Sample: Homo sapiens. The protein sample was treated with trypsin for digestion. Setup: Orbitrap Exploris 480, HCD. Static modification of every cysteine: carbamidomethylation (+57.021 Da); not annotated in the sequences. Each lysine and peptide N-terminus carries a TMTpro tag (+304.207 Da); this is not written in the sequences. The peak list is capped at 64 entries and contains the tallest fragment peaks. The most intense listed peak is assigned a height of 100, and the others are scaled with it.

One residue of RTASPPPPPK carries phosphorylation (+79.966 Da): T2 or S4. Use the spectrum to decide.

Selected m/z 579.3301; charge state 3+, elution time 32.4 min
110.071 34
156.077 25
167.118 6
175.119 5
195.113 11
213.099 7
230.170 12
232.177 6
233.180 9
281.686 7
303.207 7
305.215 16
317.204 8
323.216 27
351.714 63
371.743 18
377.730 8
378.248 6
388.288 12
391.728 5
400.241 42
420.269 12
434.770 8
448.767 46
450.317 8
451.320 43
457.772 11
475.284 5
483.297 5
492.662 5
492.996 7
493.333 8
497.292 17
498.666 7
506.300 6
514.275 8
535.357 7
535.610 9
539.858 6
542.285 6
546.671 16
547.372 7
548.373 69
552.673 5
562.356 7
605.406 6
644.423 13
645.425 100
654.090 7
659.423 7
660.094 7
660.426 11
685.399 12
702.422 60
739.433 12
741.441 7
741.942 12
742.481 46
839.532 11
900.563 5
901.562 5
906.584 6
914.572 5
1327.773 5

The site turns out to be S4: RTAS[+79.9663]PPPPPK. Checked against b2^2+ at 281.686 and b3^2+ at 317.204: S4 fits, no fit for T2.

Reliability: secure, 99%
Interpreted peaks:
ion	m/z
y3	645.425
y2	548.373
b4-98^2+	351.714
b4-98	702.422
y4	742.481
b6-98^2+	448.767
y1	451.320
b5-98^2+	400.241
y3^2+	323.216
y4^2+	371.743
b7-98^2+	497.292
whole tag	305.215
parent-98^3+	546.671
y5^2+	420.269
y5	839.532
int. PP	195.113
b3^2+	317.204
b2^2+	281.686
int. PP-28	167.118
a3	605.406